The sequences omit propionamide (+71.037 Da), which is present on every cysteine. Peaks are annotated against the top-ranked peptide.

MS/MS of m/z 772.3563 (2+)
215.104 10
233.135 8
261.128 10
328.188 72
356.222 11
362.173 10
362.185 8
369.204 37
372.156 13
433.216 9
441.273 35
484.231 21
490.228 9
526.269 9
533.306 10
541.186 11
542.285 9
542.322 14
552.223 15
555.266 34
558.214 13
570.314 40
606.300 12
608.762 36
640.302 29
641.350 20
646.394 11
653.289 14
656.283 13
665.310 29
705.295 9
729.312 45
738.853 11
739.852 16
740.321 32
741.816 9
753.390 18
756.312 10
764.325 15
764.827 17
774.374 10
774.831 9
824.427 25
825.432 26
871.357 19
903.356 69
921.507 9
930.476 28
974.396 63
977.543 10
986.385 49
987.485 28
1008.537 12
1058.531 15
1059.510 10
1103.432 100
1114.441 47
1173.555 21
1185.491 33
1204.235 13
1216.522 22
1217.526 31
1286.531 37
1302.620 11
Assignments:
* 369.20 = y3
* 484.23 = y4
* 555.27 = y5
* 729.31 = y6
* 903.36 = y7
* 974.40 = y8
* 1103.43 = y9
* 552.22 = y9++
* 1216.52 = y10
* 608.76 = y10++
* 665.31 = y11++
* 215.10 = b2
* 328.19 = b3
* 441.27 = b4
* 570.31 = b5
* 641.35 = b6
* 542.32 = a5
* 356.22 = int(LLE)
* 1217.53 = y10 M+1
Candidates, best first:
1) DVLLEACCADGHR	99%
Elemental formula: C62H102N20O22S2; Calculated monoisotopic mass: 1542.6919 Da; Error: +4.0 ppm; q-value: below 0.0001; Source protein: Fibulin-1 (FBLN1, P23142); Organism: Homo sapiens; Termini: one end was not made by the enzyme

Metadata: In terms of species, the sample is from Homo sapiens. Sample conditions: material: cerebral cortex; clinical group: Alzheimer disease; extract: sarkosyl-insoluble fraction. Peptides were generated by digestion with trypsin. Instrument | timsTOF Pro.